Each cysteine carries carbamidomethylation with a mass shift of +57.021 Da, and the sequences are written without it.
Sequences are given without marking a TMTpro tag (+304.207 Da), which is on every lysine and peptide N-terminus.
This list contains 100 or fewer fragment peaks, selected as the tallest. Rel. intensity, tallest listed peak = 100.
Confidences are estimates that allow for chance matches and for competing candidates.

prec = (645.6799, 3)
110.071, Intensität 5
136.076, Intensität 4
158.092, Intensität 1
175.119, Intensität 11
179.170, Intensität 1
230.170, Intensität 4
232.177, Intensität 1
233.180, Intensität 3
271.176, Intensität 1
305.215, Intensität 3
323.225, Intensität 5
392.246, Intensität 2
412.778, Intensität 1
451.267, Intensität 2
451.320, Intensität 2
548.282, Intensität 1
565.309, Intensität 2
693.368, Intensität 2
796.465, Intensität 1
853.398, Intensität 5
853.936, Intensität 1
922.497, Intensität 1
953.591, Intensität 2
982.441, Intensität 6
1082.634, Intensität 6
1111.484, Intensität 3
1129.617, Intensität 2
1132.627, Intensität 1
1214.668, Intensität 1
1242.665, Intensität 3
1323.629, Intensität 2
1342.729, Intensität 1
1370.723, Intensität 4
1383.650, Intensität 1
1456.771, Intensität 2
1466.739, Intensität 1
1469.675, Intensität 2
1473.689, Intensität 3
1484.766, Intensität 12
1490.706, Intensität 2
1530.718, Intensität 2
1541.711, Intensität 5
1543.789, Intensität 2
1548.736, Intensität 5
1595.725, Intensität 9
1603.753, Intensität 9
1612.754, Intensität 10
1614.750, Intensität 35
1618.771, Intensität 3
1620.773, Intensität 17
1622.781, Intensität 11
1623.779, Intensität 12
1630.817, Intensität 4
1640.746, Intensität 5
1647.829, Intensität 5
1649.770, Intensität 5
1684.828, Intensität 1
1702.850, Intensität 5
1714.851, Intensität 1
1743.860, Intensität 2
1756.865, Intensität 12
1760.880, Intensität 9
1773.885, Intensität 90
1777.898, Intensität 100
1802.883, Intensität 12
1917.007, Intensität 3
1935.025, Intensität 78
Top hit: SKEECQNYIR (99%)
Mods: only the fixed ones; Chemical formula: C70[13C]14H137N19[15N]4O26S; Precursor error: +0.1 ppm; Explained intensity: 29%; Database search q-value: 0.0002; From protein: Semaphorin-5A (Sema5a, D3ZTD8); Residues: 110-119; Measured neutral mass: 1934.018 Da; Residues whose order the peaks leave open: none
Fragment assignments: 136.08: imm Y; 158.09: y1-NH3; 175.12: y1; 271.18: y2-NH3; 305.22: whole tag; 392.25: b1; 412.78: b2²⁺; 451.27: y3; 548.28: y4-NH3; 565.31: y4; 693.37: y5; 853.40: y6; 953.59: b3; 982.44: y7; 1082.63: b4; 1111.48: y8; 1214.67: a5; 1242.67: b5; 1342.73: a6; 1370.72: b6; 1456.77: a7; 1484.77: b7; 1543.79: y9; 1630.82: b8-NH3; 1647.83: b8; 1935.03: precursor

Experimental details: Species of origin: Rattus norvegicus. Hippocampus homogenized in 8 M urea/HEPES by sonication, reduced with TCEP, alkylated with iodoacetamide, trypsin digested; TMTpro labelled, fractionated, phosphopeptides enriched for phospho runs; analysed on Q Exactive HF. Experimental condition: material: hippocampus; time: aged (70 weeks old at start); tmt mix: ethanol gavage and water gavage rats; fraction: 1. enzyme=trypsin. The instrument was Q Exactive HF.